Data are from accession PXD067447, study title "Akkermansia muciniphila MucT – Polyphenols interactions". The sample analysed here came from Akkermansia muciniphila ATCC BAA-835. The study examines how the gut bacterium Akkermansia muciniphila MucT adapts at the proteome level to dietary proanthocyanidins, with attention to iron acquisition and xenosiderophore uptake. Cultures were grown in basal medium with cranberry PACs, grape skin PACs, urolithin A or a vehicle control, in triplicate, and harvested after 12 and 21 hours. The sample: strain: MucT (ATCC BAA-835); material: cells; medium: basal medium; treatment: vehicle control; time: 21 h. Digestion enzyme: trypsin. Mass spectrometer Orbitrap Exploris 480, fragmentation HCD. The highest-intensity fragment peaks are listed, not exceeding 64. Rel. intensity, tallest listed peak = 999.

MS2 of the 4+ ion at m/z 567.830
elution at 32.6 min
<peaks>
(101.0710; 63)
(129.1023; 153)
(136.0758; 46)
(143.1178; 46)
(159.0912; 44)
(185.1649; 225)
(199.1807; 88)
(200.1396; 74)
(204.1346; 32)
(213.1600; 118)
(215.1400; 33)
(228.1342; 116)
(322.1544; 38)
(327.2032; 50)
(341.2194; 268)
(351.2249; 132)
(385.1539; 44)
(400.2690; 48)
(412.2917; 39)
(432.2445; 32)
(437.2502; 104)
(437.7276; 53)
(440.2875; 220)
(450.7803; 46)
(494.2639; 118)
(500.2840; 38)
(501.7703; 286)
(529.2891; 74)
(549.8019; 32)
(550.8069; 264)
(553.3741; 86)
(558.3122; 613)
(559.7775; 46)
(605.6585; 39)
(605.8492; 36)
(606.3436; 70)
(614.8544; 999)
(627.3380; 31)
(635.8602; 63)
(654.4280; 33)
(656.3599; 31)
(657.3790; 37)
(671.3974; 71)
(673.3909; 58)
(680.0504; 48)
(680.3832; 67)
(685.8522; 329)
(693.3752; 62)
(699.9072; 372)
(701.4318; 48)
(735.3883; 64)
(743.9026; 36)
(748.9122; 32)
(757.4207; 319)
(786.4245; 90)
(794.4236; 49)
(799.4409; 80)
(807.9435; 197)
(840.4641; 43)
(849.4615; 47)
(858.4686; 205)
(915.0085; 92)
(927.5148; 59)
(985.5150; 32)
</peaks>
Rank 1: IVQVITTDGILIEGDLRREK
Confidence: confident, 99%
Mods: none | Formula: C99H174N28O32 | Monoisotopic mass: 2267.2849 Da | Bonds covered: 13 of 19 | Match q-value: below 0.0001 | Organism: Akkermansia muciniphila | Observed mass: 2267.291 Da
Peaks accounted for: y5^2 (351.22); y7^2 (437.25); y8^2 (501.77); y9^2 (558.31); y10^2 (614.85); y11^2 (671.40); y12^2 (699.91); y13^2 (757.42); y14^2 (807.94); y15^2 (858.47); y16^2 (915.01); b2 (213.16); b3 (341.22); b4 (440.29); b5 (553.37); b9 (927.51); y1-H2O (129.10); y6-NH3 (799.44); y8-NH3 (985.52); y9-NH3^2 (549.80); y10-H2O^2 (605.85); y10-NH3^2 (606.34); y13-NH3^2 (748.91); y15-H2O^2 (849.46); a2 (185.16); a4 (412.29); int(VQ-CO) (200.14); int(IT) (215.14); int(VQ) (228.13); int(VQV) (327.20); immonium Q (101.07)